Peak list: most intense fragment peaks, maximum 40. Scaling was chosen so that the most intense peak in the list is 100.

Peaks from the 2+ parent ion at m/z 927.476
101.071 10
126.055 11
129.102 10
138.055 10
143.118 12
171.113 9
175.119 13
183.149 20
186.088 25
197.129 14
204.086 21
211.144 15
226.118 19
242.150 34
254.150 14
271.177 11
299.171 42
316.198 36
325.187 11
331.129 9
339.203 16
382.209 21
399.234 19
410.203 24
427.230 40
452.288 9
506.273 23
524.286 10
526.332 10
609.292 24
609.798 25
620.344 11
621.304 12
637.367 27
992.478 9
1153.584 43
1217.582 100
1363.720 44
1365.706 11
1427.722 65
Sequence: AGLGQPLPQEELDAM[+15.9949]IR
How sure: confident, 99%
Modifications: oxidation on M15
Chemical formula: C79H132N22O27S
Calculated mass: 1852.9353 Da
Matched intensity: 79%
Bonds covered: 9 of 16
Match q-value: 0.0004
From protein: Calmodulin-like protein 5 (CALML5, Q9NZT1)
Location: 108-124
Protein's organism: Homo sapiens
Specificity: one end was not made by the enzyme
Order taken from the database: A1-L3, P8-Q9, E10-L12, A14-I16
Peak labels: a(2)+ (101.07); internal-GL-CO (143.12); internal-GL (171.11); y(1)+ (175.12); internal-PL-CO (183.15); internal-GQ (186.09); internal-PL (211.14); internal-QP (226.12); b(3)+ (242.15); y(2)-NH3+ (271.18); b(4)+ (299.17); internal-QPL (339.20); a(5)+ (399.23); b(5)-NH3+ (410.20); b(5)+ (427.23); y(4)+ (506.27); b(6)+ (524.29); y(10)++ (609.29); y(10)++ 13C (609.80); b(7)-NH3+ (620.34); y(5)+ (621.30); b(7)+ (637.37); y(8)+ (992.48); y(10)-CH4SO+ (1153.58); y(10)+ (1217.58); y(12)-CH4SO+ (1363.72); y(12)+ (1427.72)

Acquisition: Sample species: Homo sapiens. Conditions of this sample: material: skin stratum corneum (tape strip); clinical group: actinic keratosis lesion. The sample was digested using trypsin. Spectra were acquired by HCD fragmentation; the instrument was Q Exactive.